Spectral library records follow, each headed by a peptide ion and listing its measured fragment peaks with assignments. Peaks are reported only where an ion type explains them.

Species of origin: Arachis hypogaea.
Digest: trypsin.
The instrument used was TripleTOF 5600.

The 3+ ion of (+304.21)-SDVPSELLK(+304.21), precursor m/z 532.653
305.2109 7 cleaved tag
392.2393 5 b1
451.3171 44 y1
489.2613 8 b2-H2O
507.2741 100 b2
564.4002 21 y2
578.3413 5 a3
606.3378 33 b3
677.4904 3 y3
901.4515 4 b6-H2O
919.4640 11 b6
Match confidence: 99%

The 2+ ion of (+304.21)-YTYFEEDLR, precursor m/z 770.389
136.0757 6 imm. Y
175.1183 12 y1
288.2047 54 y2
440.2814 4 a1
532.2810 6 y4
569.3220 5 b2
732.3856 5 b3
808.3921 7 y6
971.4478 6 y7
1072.4962 9 y8
1252.5592 12 b7
1539.7744 100 precursor
Match confidence: 99%

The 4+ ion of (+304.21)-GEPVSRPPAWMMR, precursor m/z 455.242
159.0922 49 imm. W
175.1192 96 y1
362.2319 100 b1
463.2806 31 a2
491.2708 41 b2
566.2778 47 y9 2+
664.3496 46 y11 2+
888.4224 83 y7
1230.6277 73 y10
Match confidence: 99%